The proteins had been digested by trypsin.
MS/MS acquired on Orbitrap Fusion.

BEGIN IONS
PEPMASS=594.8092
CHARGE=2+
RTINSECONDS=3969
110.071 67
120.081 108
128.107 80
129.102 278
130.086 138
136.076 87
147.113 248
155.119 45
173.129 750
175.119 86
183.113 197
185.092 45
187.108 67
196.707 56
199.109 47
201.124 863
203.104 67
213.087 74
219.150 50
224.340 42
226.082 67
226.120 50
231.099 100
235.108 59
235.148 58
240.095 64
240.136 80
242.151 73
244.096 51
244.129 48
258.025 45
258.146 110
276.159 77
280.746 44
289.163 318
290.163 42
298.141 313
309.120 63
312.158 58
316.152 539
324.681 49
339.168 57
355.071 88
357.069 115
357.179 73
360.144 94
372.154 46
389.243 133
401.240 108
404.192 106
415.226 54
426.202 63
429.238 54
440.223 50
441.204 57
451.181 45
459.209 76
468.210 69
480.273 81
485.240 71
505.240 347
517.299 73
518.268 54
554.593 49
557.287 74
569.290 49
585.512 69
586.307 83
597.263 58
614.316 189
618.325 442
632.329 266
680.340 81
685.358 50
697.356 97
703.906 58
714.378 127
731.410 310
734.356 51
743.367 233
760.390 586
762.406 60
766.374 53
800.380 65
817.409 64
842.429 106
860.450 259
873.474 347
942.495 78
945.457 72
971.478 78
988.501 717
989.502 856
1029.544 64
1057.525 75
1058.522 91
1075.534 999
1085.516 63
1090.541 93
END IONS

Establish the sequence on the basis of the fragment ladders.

Precursor m/z 594.8092, charge 2+, neutral mass 1187.604 Da.

Start at 19.018 (water plus a proton) and follow the y series from the C-terminus:
y1 147.113: +128.095 = K
y2 276.159: +129.046 = E
y3 389.243: +113.084 = L/I
y4 517.299: +128.056 = Q
y5 632.329: +115.030 = possibly D
y6 760.390: +128.061 = Q
y7 873.474: +113.084 = L/I
y8 988.501: +115.027 = D
y9 1075.534: +87.033 = S
Going from the last y ion to the whole peptide (MH+): 113.08 = L/I

The b ions, taken from the N-terminus, build up from a proton (1.007):
b2 201.124: +200.117 = a gap that may be L/I + S, or T + V (this step gives no order)
b3 316.152: +115.028 = D
b4 429.238: +113.086 = L/I
b5 557.287: +128.049 = Q
b7 800.380: +243.093 = a gap that may be D + Q, or E + N, or G + W (this step gives no order)
Spacing between the final b ion and MH+ minus water: 370.22 = a gap, left open

The steps fix LSDLQ{115.030}QLEK, where a mass stands for residues that they leave open. L is written for L/I.

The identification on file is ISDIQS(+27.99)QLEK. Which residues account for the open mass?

Gap 115.030 -> S(+27.99) (115.027)
Its calculated mass is 1187.603 Da, and the precursor gives 1187.604.

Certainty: 0.90
Marked peaks: y1-H2O at 129.102, y1-NH3 at 130.086, y1 at 147.113, a2 at 173.129, b2-H2O at 183.113, b2 at 201.124, QS(+27.99)-H2O internal at 226.082, IQ internal at 242.151, QS(+27.99) internal at 244.096, y2-H2O at 258.146, y2 at 276.159, b3-H2O at 298.141, b3 at 316.152, DIQ internal at 357.179, QS(+27.99)Q internal at 372.154, y3 at 389.243, a4 at 401.240, b4 at 429.238, IQS(+27.99)Q internal at 485.240, y4 at 517.299, b5 at 557.287, p-NH3^2 at 586.307, y5-H2O at 614.316, y5 at 632.329, y6-NH3 at 743.367, y6 at 760.390, b7 at 800.380, y7 at 873.474, y8-NH3 at 971.478, y8 at 988.501, y8 M+1 at 989.502, y9-H2O at 1057.525, y9-NH3 at 1058.522, y9 at 1075.534